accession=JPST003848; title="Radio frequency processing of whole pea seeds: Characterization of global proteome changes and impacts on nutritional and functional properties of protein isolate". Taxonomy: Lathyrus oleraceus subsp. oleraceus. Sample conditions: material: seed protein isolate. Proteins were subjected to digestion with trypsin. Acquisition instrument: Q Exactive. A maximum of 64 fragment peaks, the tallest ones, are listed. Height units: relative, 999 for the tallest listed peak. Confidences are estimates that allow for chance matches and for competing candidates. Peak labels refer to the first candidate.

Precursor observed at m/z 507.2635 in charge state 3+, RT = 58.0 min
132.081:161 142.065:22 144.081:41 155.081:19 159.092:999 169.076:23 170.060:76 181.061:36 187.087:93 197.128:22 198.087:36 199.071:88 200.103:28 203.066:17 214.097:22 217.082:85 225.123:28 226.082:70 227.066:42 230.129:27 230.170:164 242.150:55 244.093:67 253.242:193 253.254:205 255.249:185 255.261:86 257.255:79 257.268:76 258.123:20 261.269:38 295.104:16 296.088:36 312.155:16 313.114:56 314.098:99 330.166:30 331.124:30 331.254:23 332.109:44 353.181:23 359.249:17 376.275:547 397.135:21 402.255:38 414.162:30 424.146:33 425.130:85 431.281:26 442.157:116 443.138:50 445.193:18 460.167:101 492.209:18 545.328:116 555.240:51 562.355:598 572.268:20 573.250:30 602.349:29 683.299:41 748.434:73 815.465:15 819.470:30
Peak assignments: 376.275 (y1); 562.355 (y2); 748.434 (y3); 819.470 (y4); 244.093 (b2); 331.124 (b3); 460.167 (b4); 573.250 (b5); 359.249 (y1-NH3); 545.328 (y2-NH3); 226.082 (b2-H2O); 227.066 (b2-NH3); 313.114 (b3-H2O); 314.098 (b3-NH3); 442.157 (b4-H2O); 443.138 (b4-NH3); 555.240 (b5-H2O); 683.299 (b6-H2O); 199.071 (internal SE-H2O); 200.103 (internal QA); 203.066 (internal DS); 217.082 (internal SE); 230.129 (internal AW-CO); 242.150 (internal LQ); 258.123 (internal AW); 312.155 (internal SEL-H2O); 330.166 (internal SEL); 332.109 (internal DSE); 445.193 (internal DSEL); 159.092 (W immonium); 230.170 (intact tag)
Candidate: QDSELQAWWK(+229.16)
Confidence: 0.99
Other contenders: none close
Modifications: a TMT 6/10/11-plex tag on K10
Formula: C67[13C]4H103N16[15N]O20
Error: +1.1 ppm
Bond coverage: 8 of 9
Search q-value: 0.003
Measured neutral mass: 1518.769 Da